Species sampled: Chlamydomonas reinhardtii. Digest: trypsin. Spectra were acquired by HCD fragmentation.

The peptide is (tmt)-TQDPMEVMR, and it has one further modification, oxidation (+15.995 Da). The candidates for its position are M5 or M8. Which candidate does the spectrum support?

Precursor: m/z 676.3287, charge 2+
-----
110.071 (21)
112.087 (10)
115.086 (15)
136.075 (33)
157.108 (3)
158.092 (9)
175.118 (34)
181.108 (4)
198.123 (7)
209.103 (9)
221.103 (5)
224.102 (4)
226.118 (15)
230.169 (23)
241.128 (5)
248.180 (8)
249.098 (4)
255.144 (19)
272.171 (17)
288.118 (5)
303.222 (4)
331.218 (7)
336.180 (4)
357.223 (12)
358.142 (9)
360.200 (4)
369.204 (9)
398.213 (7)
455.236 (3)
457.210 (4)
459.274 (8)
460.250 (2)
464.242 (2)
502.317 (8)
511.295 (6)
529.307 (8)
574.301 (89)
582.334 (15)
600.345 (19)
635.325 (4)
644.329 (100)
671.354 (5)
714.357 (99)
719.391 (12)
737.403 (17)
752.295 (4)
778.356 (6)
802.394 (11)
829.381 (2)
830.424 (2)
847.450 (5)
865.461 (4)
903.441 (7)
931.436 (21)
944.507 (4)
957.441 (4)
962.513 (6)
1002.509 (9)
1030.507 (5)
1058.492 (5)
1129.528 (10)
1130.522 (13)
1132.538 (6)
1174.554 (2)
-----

Localized to M8: (tmt)-TQDPMEVM(ox)R. b5 at 802.394, b6 at 931.436 and b7 at 1030.507 can be explained by M8 but not by M5.

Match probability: 99%
Peak annotations:
112.087: Imm-R-NH3
157.108: y1-H2O
158.092: y1-NH3
175.118: y1
230.169: tag ion
303.222: a1
331.218: b1
357.223: y3-CH4SO
358.142: int. PME
457.210: int. PMEV
459.274: b2
574.301: b3
644.329: precursor-CH4SO++
671.354: b4
714.357: y6-CH4SO
778.356: y6
802.394: b5
829.381: y7-CH4SO
903.441: a6
931.436: b6
957.441: y8-CH4SO
1002.509: a7
1030.507: b7